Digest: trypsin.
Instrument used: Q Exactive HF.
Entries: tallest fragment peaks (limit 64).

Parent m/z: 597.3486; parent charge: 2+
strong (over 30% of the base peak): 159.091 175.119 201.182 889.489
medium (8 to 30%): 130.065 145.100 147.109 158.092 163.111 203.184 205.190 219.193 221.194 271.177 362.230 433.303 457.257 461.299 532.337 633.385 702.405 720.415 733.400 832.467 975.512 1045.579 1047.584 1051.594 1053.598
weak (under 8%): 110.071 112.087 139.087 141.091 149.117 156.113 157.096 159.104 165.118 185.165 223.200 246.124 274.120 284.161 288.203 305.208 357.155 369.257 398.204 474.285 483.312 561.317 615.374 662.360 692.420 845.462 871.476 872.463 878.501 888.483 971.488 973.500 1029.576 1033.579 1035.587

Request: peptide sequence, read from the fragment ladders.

The precursor at m/z 597.3486 with charge 2+ has a neutral mass of 1192.683 Da.

y ions read from the C-terminal end; the starting point is water plus a proton (19.018):
y1 175.119: +156.101 = R
y2 288.203: +113.084 = L/I
y3 474.285: +186.082 = W
y4 561.317: +87.032 = S
y5 662.360: +101.043 = T
y6 733.400: +71.040 = A
y7 832.467: +99.067 = V
The last y ion falls 361.22 short of MH+, which corresponds to G with the terminal +304.21

b series, N-terminal end first, starting from the mass of a proton (1.007):
b1 362.230: +361.223 = G with the terminal +304.21
b2 461.299: +99.069 = V
b3 532.337: +71.038 = A
b4 633.385: +101.048 = T
b5 720.415: +87.030 = S
What remains between the final b ion and the whole peptide (MH+, less water)? 455.26 = residues not identified by this step

The peptide matched here is (itraq8)-GVATSWLR; its mass is calculated as 1192.687 Da. The mass differences alone cannot distinguish L from I.

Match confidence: almost certain, 99%
Peaks accounted for:
112.087: immonium R-NH3
158.092: y1-NH3
159.091: immonium W
175.119: y1
271.177: y2-NH3
288.203: y2
362.230: b1
433.303: a2
457.257: y3-NH3
461.299: b2
474.285: y3
532.337: b3
561.317: y4
615.374: b4-H2O
633.385: b4
662.360: y5
692.420: a5
702.405: b5-H2O
720.415: b5
733.400: y6
832.467: y7
888.483: b6-H2O